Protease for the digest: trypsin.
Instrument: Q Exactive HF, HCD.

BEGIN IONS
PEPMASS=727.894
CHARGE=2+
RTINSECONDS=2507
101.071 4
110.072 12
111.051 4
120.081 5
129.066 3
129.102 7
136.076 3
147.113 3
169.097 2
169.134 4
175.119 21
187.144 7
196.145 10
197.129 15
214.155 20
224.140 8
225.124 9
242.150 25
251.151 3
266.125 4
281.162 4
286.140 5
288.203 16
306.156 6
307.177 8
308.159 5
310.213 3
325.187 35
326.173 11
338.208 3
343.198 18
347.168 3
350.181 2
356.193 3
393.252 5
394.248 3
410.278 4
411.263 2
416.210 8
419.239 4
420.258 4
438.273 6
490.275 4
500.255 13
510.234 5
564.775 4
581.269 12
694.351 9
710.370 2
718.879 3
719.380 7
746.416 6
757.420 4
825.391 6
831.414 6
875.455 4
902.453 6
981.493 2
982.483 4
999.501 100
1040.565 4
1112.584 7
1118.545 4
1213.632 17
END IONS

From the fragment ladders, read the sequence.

The 2+ precursor at m/z 727.894 corresponds to a neutral mass of 1453.773 Da.

y series, reading in from the C-terminus, initial value water plus a proton (19.018):
y1 175.119: +156.101 = R
y3 347.168: +172.049 = a gap, perhaps D + G
y4 510.234: +163.066 = Y
y5 581.269: +71.035 = A
y6 694.351: +113.082 = L/I
y7 831.414: +137.063 = H
y8 902.453: +71.039 = A
y9 999.501: +97.048 = P
y10 1112.584: +113.083 = L/I
y11 1213.632: +101.048 = T
Interval from the last y ion to the full peptide (MH+): 241.15 = a gap, perhaps L/I + Q

We read the b series from the N-terminus, starting from a proton (1.007):
b2 242.150: +241.143 = a gap, perhaps L/I + Q
b3 343.198: +101.048 = T

Putting the steps together: [241.143]TLPAHLAY[172.049]R. This is not a full sequence. I and L are not distinguished.

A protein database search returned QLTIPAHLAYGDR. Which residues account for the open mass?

- QL: calculated 241.143, observed 241.143
- GD: calculated 172.048, observed 172.049
The whole peptide comes to 1453.768 Da, against 1453.773 measured.

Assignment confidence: confident, 99%
Assignments:
999.501	y9
325.187	b3-H2O
242.150	b2
175.119	y1
214.155	a2
343.198	b3
1213.632	y11
500.255	y9++
110.072	immonium H
581.269	y5
326.173	b3-NH3
694.351	y6
225.124	b2-NH3
416.210	y7++
224.140	b2-H2O
1112.584	y10
719.380	p-NH3++
831.414	y7
902.453	y8
306.156	internal PAH
438.273	b4-H2O
510.234	y4
419.239	internal IPAH
982.483	y9-NH3
490.275	internal PAHLA
101.071	a1
136.076	immonium Y
251.151	internal HL
347.168	y3
981.493	y9-H2O
169.097	internal PA